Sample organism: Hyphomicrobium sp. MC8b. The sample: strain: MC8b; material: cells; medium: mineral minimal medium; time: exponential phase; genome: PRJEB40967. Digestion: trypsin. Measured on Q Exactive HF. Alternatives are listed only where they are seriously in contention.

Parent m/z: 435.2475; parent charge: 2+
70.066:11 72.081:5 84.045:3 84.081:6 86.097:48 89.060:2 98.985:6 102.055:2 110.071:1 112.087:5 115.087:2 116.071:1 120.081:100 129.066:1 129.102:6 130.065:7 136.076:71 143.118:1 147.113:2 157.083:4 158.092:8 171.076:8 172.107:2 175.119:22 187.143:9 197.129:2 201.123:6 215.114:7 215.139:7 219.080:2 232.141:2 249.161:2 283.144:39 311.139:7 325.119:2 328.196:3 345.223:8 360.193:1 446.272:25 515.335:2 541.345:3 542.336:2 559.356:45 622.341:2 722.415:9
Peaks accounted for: 175.119 y1; 232.141 y2; 345.223 y3; 446.272 y4; 559.356 y5; 722.415 y6; 311.139 b2; 158.092 y1-NH3; 215.114 y2-NH3; 328.196 y3-NH3; 541.345 y5-H2O; 283.144 a2; 187.143 internal-LT-CO; 197.129 internal-LT-H2O; 215.139 internal-LT; 86.097 imm(L/I); 112.087 imm(R-NH3); 120.081 imm(F); 136.076 imm(Y)
Proposed peptide: FYLTIGR, probability 99%
Modifications: none
Molecular formula: C42H64N10O10
Calculated monoisotopic mass: 868.4807 Da
Explained intensity: 82%
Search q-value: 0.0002
Protein: ADP/GDP-polyphosphate phosphotransferase (HYPDE_22613, N0AYJ2)
Measured neutral mass: 868.480 Da